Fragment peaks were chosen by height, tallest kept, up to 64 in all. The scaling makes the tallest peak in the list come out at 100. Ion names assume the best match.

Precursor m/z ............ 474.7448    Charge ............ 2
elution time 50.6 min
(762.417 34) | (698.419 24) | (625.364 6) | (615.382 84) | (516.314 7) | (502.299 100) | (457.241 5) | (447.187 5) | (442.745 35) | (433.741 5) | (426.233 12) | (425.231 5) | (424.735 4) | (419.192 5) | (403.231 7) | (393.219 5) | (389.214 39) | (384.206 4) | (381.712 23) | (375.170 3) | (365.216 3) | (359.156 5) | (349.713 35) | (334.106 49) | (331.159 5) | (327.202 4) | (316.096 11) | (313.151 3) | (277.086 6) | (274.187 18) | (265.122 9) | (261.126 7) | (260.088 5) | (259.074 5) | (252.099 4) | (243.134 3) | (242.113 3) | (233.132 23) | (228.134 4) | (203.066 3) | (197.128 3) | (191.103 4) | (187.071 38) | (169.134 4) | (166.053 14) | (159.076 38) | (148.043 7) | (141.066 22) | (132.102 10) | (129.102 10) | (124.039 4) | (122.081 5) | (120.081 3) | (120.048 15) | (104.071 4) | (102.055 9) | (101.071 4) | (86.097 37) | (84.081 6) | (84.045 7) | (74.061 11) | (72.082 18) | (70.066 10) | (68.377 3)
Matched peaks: V immonium 72.08; E-18 immonium 84.05; L/I immonium 86.10; E immonium 102.06; a2 159.08; b2 187.07; int. M(+15.99)I-28 233.13; int. EM(+15.99)-18 259.07; int. M(+15.99)I 261.13; y2 274.19; int. EM(+15.99) 277.09; b3-18 316.10; b3 334.11; y6-64^2 349.71; y6^2 381.71; y3 389.21; p-64^2 442.75; b4 447.19; y4 502.30; y5 615.38; y6-64 698.42; y6 762.42
Potential peptides: {"GEM(+15.99)IIDRV": "confident"}
Modifications: oxidation on M3; Chemical formula: C39H69N11O14S; Explained intensity: 72%; Backbone bonds with an ion: 5 of 7; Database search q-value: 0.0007; Protein: mRNA-capping enzyme (RNGTT, O60942); Residues: 344-351; Order not shown by the fragments: G1-E2, R7-V8

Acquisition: Origin (species): Homo sapiens. Experimental condition: strain: HMy2.C1R transfected with HLA-B*40:02; material: B lymphoblastoid cells; extract: HLA class I-bound peptides (W6/32 immunoaffinity, acid elution). No enzymatic digestion preceded the measurement of these peptides. Which instrument and fragmentation? Q Exactive and HCD.